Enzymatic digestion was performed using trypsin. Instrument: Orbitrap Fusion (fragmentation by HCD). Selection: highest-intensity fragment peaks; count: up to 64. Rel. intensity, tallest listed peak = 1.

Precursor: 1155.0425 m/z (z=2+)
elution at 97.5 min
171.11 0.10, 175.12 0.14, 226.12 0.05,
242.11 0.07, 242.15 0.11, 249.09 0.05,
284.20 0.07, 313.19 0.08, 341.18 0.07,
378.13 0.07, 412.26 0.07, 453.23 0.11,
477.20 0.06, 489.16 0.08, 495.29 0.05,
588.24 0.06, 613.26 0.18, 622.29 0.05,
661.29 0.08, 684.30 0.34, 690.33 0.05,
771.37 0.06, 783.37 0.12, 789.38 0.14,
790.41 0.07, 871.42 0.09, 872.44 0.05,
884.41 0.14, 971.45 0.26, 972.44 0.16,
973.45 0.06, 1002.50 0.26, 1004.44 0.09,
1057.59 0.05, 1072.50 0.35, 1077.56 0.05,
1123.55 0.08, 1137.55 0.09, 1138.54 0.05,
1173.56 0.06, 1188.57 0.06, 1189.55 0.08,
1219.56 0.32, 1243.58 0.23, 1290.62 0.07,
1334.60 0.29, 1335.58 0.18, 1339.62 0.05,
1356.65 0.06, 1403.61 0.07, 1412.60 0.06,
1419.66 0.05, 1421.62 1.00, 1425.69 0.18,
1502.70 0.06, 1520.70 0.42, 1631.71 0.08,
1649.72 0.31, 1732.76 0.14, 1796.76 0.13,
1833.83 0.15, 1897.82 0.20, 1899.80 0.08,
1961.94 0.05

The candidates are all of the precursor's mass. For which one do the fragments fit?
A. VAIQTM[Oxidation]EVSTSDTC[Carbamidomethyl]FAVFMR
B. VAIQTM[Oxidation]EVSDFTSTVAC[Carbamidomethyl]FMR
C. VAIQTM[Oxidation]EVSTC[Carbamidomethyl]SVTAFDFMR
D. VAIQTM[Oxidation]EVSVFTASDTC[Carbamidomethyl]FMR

B, namely VAIQTM[Oxidation]EVSDFTSTVAC[Carbamidomethyl]FMR.

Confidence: firm, 99%
Fragment annotation:
175.12: y1
453.23: y3
613.26: y4
684.30: y5
783.37: y6
884.41: y7
971.45: y8
1072.50: y9
1219.56: y10
1334.60: y11
1421.62: y12
1520.70: y13
1649.72: y14
1796.76: y15
1897.82: y16
171.11: b2
284.20: b3
412.26: b4
789.38: b7
1403.61: y12-H2O
1631.71: y14-H2O
1833.83: y16-CH4SO
1004.44: y17-H2O++
495.29: b5-H2O
771.37: b7-H2O
871.42: b8-NH3
242.15: internal-IQ
249.09: internal-TM[Oxidation]
313.19: internal-AIQ
378.13: internal-TM[Oxidation]E
477.20: internal-TM[Oxidation]EV